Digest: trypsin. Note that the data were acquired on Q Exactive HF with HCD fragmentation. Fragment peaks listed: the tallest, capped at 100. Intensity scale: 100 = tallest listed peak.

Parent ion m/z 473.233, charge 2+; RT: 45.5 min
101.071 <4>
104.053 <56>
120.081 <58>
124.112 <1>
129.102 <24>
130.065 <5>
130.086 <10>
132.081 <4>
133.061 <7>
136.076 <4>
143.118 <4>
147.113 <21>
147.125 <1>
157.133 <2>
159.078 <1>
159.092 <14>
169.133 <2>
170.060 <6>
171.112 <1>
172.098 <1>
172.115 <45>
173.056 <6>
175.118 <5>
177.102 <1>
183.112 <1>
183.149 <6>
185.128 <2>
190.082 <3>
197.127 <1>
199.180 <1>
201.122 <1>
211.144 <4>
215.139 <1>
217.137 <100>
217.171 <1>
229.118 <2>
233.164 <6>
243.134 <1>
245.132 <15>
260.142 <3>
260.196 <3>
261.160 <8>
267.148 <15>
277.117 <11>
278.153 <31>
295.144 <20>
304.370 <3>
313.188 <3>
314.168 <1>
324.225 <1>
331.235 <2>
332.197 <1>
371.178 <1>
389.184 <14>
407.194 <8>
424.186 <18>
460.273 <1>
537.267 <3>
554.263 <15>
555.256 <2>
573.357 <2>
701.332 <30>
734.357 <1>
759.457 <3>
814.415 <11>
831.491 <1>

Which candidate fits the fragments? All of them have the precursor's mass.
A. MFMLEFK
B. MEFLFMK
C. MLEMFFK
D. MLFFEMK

D, sequence MLFFEMK.

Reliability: high, 99%
Peak labels: 104.053 immonium M, 120.081 immonium F, 129.102 y1-H2O, 130.086 y1-NH3, 147.113 y1, 217.137 a2, 233.164 int(LF-CO), 245.132 b2, 260.142 y2-H2O, 261.160 int(LF), 267.148 int(FF-CO), 277.117 int(FE), 278.153 y2, 295.144 int(FF), 389.184 y3-H2O, 407.194 y3, 424.186 int(FFE), 537.267 int(LFFE), 554.263 y4, 701.332 y5, 814.415 y6